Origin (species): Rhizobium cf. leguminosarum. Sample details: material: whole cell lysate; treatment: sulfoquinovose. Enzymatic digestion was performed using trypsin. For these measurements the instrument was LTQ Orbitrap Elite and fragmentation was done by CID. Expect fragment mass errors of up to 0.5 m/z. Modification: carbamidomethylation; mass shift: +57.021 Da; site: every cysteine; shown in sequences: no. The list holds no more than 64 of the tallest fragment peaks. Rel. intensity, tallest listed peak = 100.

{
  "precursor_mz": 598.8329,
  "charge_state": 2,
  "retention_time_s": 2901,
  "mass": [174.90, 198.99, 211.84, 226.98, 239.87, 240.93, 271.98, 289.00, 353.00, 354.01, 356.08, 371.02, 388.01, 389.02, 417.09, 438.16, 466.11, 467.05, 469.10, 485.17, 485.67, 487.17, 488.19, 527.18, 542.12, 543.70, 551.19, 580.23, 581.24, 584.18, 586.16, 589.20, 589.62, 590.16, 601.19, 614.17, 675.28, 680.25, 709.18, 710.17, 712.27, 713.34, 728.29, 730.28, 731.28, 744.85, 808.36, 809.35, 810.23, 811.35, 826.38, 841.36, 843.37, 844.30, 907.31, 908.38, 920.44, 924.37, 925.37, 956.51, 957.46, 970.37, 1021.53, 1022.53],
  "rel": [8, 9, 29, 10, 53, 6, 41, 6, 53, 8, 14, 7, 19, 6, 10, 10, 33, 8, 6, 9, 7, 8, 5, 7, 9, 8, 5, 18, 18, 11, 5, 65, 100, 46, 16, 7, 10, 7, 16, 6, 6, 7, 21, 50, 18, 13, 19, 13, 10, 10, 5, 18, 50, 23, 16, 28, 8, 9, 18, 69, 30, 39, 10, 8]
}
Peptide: IIEINENVPR (0.50) or ILEINENVPR (0.50)
I/L variants: identical fragment masses.
Observed mass: 1195.651 Da
Peaks accounted for, taking the likeliest candidate: 174.90 y1, 198.99 a2, 226.98 b2, 271.98 y2, 356.08 b3, 371.02 y3, 469.10 b4, 485.17 y4, 485.67 y8^2+, 542.12 y9^2+, 589.62 p-H2O^2+, 614.17 y5, 712.27 b6, 728.29 y6, 808.36 b7-H2O, 826.38 b7, 841.36 y7, 907.31 b8-H2O, 908.38 b8-NH3, 925.37 b8, 970.37 y8